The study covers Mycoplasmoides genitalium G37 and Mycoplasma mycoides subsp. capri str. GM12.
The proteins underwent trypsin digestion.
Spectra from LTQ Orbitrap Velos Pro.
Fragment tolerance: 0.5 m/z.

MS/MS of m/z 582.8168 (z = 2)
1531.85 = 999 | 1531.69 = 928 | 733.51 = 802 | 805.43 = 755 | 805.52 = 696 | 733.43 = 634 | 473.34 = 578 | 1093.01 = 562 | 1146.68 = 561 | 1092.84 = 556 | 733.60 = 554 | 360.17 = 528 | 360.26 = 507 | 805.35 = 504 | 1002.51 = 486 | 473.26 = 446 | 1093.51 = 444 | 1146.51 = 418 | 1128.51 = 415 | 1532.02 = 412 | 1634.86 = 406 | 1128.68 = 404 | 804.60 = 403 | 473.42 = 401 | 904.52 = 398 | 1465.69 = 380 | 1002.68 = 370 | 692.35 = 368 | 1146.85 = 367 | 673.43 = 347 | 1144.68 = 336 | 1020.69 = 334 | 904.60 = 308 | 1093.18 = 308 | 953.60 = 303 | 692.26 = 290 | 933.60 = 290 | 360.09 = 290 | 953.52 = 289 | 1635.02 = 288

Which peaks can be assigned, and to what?
360.17: y3
473.34: y4
733.51: y6
804.60: y7
933.60: y8
1020.69: y9
692.35: b7
805.43: b8
904.52: b9

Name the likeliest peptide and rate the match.
SGSEAFLIVNK
Reliability: 99%

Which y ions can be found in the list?
y3, y4, y6, y7, y8 and y9.

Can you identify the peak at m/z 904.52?
m/z 904.52, ion b9, the first 9 residues (SGSEAFLIV), charge 1+.

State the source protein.
tRNA modification GTPase MnmE (mnmE, Q6MUE7, Mycoplasma mycoides), residues 25 to 35.